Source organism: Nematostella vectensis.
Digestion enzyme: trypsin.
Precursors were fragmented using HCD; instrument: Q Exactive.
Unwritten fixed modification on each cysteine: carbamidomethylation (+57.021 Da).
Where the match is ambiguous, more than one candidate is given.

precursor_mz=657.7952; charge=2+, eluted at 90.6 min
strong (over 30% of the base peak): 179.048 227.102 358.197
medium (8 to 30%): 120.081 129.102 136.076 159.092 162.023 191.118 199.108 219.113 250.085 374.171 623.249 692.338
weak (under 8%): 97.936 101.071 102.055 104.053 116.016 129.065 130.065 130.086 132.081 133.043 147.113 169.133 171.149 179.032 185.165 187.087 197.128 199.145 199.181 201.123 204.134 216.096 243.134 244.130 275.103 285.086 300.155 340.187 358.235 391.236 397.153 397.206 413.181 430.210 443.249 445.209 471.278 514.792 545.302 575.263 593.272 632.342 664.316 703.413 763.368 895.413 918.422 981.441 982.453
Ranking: {"WDKYVPEFAC": "high, 99%"}
PTMs: only the fixed ones; Formula: C62H83N13O17S; Monoisotopic mass: 1313.5751 Da; Intensity explained: 38%; Cleavages seen: 6 of 9; Species: Nematostella vectensis; Peptide ends: one end was not made by the enzyme
Assignments: 179.048 y1 +C, 250.085 y2 +A, 397.153 y3 +F, 623.249 y5 +PE, 430.210 b3 +WDK, 593.272 b4 +Y, 692.338 b5 +V, 413.181 b3-NH3, 575.263 b4-H2O, 374.171 int(PEF), 391.236 int(KYV), 445.209 int(PEFA), 102.055 imm. E, 120.081 imm. F, 133.043 imm. C(cam), 136.076 imm. Y, 159.092 imm. W